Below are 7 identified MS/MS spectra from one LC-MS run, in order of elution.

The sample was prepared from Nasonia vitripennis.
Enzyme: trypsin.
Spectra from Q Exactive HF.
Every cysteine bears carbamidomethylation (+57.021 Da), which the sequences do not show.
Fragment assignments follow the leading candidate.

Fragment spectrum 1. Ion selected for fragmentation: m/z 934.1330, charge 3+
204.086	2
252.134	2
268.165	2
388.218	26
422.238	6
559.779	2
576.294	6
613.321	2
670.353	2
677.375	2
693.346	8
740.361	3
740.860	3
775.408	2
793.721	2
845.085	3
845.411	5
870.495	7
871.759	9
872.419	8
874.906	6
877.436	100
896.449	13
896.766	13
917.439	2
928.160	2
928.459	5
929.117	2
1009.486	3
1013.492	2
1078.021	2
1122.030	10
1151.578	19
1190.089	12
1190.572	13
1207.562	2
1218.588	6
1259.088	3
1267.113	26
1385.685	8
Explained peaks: int(GPP) = 252.134, b3 = 268.165, y4 = 388.218, b5 = 422.238, y11++ = 576.294, y7 = 670.353, y13++ = 693.346, b8 = 775.408, p-NH3+++ = 928.459, y18++ = 1013.492, y11 = 1151.578, y22++ = 1218.588, y23++ = 1267.113, y13 = 1385.685
ID: LGPPGPQQQQQQQPHPQQQGPQPGSK
Chance of being right: 90%
Chemical formula: C119H186N40O39 | Cleavages seen: 8 of 25 | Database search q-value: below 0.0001 | Order not fixed by the main ion series: L1-P3, P6-Q8, P14-H15, P16-Q19, G20-Q22, P23-K26

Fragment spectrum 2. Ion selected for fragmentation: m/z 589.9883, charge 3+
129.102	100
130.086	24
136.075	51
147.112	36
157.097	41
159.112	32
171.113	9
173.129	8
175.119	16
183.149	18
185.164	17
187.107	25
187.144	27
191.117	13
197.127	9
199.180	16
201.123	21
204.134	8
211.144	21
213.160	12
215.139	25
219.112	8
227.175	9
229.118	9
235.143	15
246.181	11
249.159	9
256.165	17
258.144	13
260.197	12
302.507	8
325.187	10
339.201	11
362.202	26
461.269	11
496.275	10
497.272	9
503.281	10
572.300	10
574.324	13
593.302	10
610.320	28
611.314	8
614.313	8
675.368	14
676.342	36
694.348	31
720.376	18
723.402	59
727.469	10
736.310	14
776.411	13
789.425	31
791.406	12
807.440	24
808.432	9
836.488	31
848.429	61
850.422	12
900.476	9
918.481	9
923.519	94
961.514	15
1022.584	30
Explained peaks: y1-H2O = 129.102, y1-NH3 = 130.086, y1 = 147.112, y2-NH3 = 258.144, y3 = 362.202, y4 = 461.269, y5-NH3 = 572.300, b6 = 593.302, b7-H2O = 676.342, b7 = 694.348, y6 = 720.376, b8-H2O = 789.425, y7 = 791.406, b8 = 807.440, y8 = 848.429, y9 = 961.514
ID: GGHIDLTILGAMQVSQK
Chance of being right: 99%
Chemical formula: C76H130N22O24S | Cleavages seen: 9 of 16 | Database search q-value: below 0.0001 | Protein's organism: Nasonia vitripennis | Order not fixed by the main ion series: G1-L6, M12-Q13, S15-Q16

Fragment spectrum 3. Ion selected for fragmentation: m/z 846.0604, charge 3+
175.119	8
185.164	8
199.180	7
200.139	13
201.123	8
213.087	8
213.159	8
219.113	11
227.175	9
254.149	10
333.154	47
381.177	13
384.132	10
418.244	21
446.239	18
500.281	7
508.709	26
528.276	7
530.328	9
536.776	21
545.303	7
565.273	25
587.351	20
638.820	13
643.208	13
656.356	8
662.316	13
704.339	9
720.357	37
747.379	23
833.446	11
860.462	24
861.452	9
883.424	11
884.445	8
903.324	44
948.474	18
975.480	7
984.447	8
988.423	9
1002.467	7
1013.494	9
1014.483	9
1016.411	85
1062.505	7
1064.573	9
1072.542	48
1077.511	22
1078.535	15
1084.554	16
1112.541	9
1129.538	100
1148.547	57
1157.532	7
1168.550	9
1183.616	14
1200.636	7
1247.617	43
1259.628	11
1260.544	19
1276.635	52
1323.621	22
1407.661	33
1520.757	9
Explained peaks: int(LI-CO) = 199.180, int(PD) = 213.087, int(LI) = 227.175, b3 = 384.132, b9++ = 508.709, y5 = 530.328, y10++ = 536.776, y6 = 587.351, y12++ = 638.820, b6 = 643.208, y13++ = 704.339, y7 = 747.379, y8 = 860.462, b8 = 903.324, y9 = 975.480, a9 = 988.423, b9 = 1016.411, y10 = 1072.542, y11-NH3 = 1112.541, b11 = 1260.544, y12 = 1276.635, y13 = 1407.661, y14 = 1520.757
ID: DMHGDSPYLIMFGPDICGPGTKK
Chance of being right: 99%
Chemical formula: C111H170N28O34S3 | Cleavages seen: 12 of 22 | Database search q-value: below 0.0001 | Order not fixed by the main ion series: D1-H3, G4-S6, P7-Y8, F12-G13, P19-K23

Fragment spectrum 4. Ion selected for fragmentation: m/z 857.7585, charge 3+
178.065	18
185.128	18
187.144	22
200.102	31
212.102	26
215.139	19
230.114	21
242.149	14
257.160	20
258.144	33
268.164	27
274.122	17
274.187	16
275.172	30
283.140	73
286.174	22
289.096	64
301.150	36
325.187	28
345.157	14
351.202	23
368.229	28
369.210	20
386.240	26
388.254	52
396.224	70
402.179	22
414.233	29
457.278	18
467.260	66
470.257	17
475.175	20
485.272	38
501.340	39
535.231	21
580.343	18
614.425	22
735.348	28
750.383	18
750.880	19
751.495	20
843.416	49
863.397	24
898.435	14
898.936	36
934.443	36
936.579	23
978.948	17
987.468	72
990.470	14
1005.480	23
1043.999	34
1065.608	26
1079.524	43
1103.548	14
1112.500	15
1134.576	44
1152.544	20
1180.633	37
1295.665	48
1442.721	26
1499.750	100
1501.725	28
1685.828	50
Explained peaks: int(LA) = 185.128, int(TL-CO) = 187.144, b3 = 200.102, int(GAT-H2O) = 212.102, int(TL) = 215.139, int(GAT) = 230.114, int(LQ) = 242.149, y2-H2O = 257.160, y2-NH3 = 258.144, int(ATL-H2O) = 268.164, int(IC) = 274.122, y2 = 275.172, b4-H2O = 283.140, int(ATL) = 286.174, int(CQ) = 289.096, b4 = 301.150, int(AIC) = 345.157, a5 = 386.240, y3 = 388.254, b5-H2O = 396.224, int(ICQ) = 402.179, b5 = 414.233, a6 = 457.278, b6-H2O = 467.260, int(CQW) = 475.175, b6 = 485.272, y4 = 501.340, b7-H2O = 580.343, y5 = 614.425, y13++ = 750.383, y13++ 13C = 750.880, y6 = 751.495, y14++ = 843.416, y15-H2O++ = 898.435, y15-NH3++ = 898.936, y8 = 936.579, y16-NH3++ = 978.948, y16++ = 987.468, y17++ = 1043.999, y9 = 1065.608, y18++ = 1079.524, b11-NH3 = 1112.500, y10 = 1180.633, y11 = 1295.665, y12 = 1442.721, y13 = 1499.750, y14 = 1685.828
ID: AGATLAICQWGFDDEANHLLLQK
Chance of being right: 99%
Chemical formula: C114H175N31O35S | Cleavages seen: 17 of 22 | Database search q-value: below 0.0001 | Protein's organism: Nasonia vitripennis | Order not fixed by the main ion series: A1-A3, C8-Q9, A16-N17, Q22-K23
Apparently also in the isolation window: KEEVDLFELNEAFAAQSIACER (3+, m/z 857.08): y4 = 535.231, y6 = 735.348, y8 = 934.443, y9 = 1005.480, y10 = 1152.544

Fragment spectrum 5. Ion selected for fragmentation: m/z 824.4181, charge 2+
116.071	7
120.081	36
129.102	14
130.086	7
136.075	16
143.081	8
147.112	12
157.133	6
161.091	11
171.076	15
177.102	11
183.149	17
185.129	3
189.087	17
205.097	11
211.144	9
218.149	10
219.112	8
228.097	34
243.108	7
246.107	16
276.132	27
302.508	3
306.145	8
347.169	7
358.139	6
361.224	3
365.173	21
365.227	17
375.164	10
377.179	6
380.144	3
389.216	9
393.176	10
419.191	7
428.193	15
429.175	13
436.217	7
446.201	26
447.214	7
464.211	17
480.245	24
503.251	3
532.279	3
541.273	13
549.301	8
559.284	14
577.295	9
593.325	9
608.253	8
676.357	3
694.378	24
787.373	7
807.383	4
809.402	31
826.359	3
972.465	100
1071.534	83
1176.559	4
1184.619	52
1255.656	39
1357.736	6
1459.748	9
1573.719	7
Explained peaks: immonium F = 120.081, y1-H2O = 129.102, y1-NH3 = 130.086, immonium Y = 136.075, y1 = 147.112, int(AL-CO) = 157.133, a2 = 161.091, b2-H2O = 171.076, int(GF-CO) = 177.102, int(AL) = 185.129, b2 = 189.087, int(GF) = 205.097, y2 = 218.149, int(FA) = 219.112, b3-H2O = 228.097, b3 = 246.107, int(GFA) = 276.132, int(TGF) = 306.145, b4-H2O = 375.164, int(TGFA) = 377.179, int(YDT) = 380.144, int(GFAL) = 389.216, b4 = 393.176, a5 = 436.217, b5-H2O = 446.201, b5 = 464.211, y4 = 480.245, a6 = 549.301, b6-H2O = 559.284, b6 = 577.295, y5 = 593.325, b7 = 676.357, y6 = 694.378, y7 = 809.402, y8 = 972.465, y9 = 1071.534, y10 = 1184.619, y11 = 1255.656, y13 = 1459.748
ID: STGFALVYDTLDFAK
Chance of being right: 99%
Chemical formula: C77H114N16O24 | Cleavages seen: 12 of 14 | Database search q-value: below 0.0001 | Protein's organism: Nasonia vitripennis | Order not fixed by the main ion series: S1-T2, D12-F13

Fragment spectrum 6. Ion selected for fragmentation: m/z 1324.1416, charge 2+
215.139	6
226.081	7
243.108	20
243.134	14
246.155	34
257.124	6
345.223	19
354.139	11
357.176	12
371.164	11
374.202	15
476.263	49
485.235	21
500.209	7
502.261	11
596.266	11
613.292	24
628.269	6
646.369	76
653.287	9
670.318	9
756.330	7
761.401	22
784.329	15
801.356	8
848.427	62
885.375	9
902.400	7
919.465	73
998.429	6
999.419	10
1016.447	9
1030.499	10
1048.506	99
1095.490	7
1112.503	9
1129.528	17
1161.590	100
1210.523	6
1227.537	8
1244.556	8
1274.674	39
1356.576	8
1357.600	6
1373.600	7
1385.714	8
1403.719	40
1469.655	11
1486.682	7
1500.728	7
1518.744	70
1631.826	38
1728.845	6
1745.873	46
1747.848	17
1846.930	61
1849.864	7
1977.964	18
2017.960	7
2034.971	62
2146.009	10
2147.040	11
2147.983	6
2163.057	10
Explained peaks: a2 = 215.139, int(NQ) = 243.108, b2 = 243.134, y2 = 246.155, int(QQ) = 257.124, y3 = 345.223, b3 = 357.176, int(NQQ) = 371.164, y4 = 476.263, b4 = 485.235, int(ENQQ) = 500.209, b5-NH3 = 596.266, b5 = 613.292, y6 = 646.369, b6-NH3 = 653.287, b6 = 670.318, y7 = 761.401, b7-NH3 = 784.329, b7 = 801.356, y8 = 848.427, b8-NH3 = 885.375, b8 = 902.400, y9 = 919.465, b9-H2O = 998.429, b9-NH3 = 999.419, b9 = 1016.447, y10-H2O = 1030.499, y10 = 1048.506, b10-NH3 = 1112.503, b10 = 1129.528, y11 = 1161.590, b11-NH3 = 1227.537, b11 = 1244.556, y12 = 1274.674, b12-NH3 = 1356.576, b12 = 1373.600, y13-H2O = 1385.714, y13 = 1403.719, b13-NH3 = 1469.655, b13 = 1486.682, y14-H2O = 1500.728, y14 = 1518.744, y15 = 1631.826, y16 = 1745.873, y17 = 1846.930, y18 = 1977.964, y19-NH3 = 2017.960, y19 = 2034.971, y20-NH3 = 2146.009, y20 = 2163.057
ID: IENQQGMTNLDEIIEASDGIMVAR
Chance of being right: 99%
Chemical formula: C109H183N31O41S2 | Cleavages seen: 20 of 23 | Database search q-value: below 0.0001 | Order not fixed by the main ion series: I1-E2, G19-I20, A23-R24

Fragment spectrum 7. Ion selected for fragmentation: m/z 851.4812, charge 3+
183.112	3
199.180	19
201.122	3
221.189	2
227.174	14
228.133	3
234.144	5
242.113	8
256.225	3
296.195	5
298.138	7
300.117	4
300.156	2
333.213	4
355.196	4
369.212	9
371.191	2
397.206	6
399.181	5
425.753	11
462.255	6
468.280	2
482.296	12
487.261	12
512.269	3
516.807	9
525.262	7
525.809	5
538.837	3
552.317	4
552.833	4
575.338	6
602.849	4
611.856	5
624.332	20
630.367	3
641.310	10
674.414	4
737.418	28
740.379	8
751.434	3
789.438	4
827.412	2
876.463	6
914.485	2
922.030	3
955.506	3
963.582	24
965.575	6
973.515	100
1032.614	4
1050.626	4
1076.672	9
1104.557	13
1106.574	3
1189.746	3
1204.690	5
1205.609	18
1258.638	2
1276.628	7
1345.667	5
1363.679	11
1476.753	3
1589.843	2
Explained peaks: int(LS-H2O) = 183.112, a2 = 199.180, int(LS) = 201.122, b2 = 227.174, int(VQ) = 228.133, y2 = 234.144, int(PAE) = 298.138, int(PSD) = 300.117, int(AEV) = 300.156, y3 = 333.213, int(PAEV) = 397.206, y4 = 462.255, y9++ = 487.261, int(PSDVL) = 512.269, int(PAEVQ) = 525.262, y5 = 575.338, int(PAEVQV) = 624.332, int(PSDVLE) = 641.310, y6 = 674.414, b7 = 751.434, y7 = 789.438, y8 = 876.463, y9-H2O = 955.506, b9 = 963.582, y9 = 973.515, b10 = 1076.672, y10 = 1104.557, y21-NH3++ = 1106.574, b11 = 1189.746, y11 = 1205.609, y12-H2O = 1258.638, y12 = 1276.628, y13-H2O = 1345.667, y13 = 1363.679, y14 = 1476.753, y15 = 1589.843
ID: LLPAEVQVILLSATMPSDVLEVSK
Chance of being right: 99%
Chemical formula: C115H198N26O36S | Cleavages seen: 16 of 23 | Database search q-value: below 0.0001 | Order not fixed by the main ion series: P3-Q7, V8-I9, S23-K24